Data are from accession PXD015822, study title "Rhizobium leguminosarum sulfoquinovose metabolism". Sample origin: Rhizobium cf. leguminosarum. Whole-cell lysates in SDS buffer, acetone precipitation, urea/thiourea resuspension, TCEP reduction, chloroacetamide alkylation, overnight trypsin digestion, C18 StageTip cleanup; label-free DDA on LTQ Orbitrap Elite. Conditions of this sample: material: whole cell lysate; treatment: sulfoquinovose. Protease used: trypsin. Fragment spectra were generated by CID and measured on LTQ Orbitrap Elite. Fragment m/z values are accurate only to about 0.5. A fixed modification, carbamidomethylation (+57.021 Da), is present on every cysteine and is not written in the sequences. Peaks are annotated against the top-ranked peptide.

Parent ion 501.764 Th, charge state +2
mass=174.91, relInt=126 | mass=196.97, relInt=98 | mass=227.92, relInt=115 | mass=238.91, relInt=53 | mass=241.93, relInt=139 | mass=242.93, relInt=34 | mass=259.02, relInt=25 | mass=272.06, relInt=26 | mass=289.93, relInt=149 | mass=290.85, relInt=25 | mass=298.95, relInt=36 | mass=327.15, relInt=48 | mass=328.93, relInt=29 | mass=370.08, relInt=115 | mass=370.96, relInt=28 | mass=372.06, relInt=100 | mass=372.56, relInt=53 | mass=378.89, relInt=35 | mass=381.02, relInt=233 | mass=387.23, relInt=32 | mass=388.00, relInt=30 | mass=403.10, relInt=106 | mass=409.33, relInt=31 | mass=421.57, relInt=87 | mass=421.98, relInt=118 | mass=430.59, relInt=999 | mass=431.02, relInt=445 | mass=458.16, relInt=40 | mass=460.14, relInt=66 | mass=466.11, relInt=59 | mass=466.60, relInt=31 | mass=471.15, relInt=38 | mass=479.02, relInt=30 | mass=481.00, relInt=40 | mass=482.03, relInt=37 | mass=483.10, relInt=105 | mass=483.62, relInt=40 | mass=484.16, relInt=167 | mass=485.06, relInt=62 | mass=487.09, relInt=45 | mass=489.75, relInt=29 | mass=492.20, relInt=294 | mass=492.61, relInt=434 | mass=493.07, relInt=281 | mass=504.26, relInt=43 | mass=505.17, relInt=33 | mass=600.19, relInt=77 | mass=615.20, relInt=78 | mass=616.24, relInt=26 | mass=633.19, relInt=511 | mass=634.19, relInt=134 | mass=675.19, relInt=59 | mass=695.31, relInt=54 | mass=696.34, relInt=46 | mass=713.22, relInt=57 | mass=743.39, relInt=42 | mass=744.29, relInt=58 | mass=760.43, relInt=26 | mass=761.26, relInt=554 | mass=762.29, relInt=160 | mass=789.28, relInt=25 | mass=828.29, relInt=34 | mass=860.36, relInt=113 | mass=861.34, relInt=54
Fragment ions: 174.91 [y_1 +R] | 289.93 [y_2 +D] | 403.10 [y_3 +I] | 633.19 [y_5 +ET] | 761.26 [y_6 +Q] | 381.02 [y_6(2+)] | 860.36 [y_7 +V] | 430.59 [y_7(2+)] | 466.11 [y_8(2+) +A] | 241.93 [b_3 +AAV] | 370.08 [b_4 +Q] | 600.19 [b_6 +ET] | 713.22 [b_7 +I] | 828.29 [b_8 +D] | 272.06 [y_2-H2O] | 487.09 [y_4-NH3] | 615.20 [y_5-H2O] | 744.29 [y_6-NH3] | 372.06 [y_6-H2O(2+)] | 421.57 [y_7-H2O(2+)] | 695.31 [b_7-H2O] | 471.15 [a_5] | 492.61 [prec-H2O(2+)] | 370.96 [b_4+i] | 634.19 [y_5+i] | 762.29 [y_6+i] | 861.34 [y_7+i]
Peptide call: AAVQETIDR (firm, 99%)
Modifications: none
Molecular formula: C41H71N13O16
Calculated monoisotopic mass: 1001.5142 Da
Explained intensity: 63%
Order not shown by the fragments: E5-T6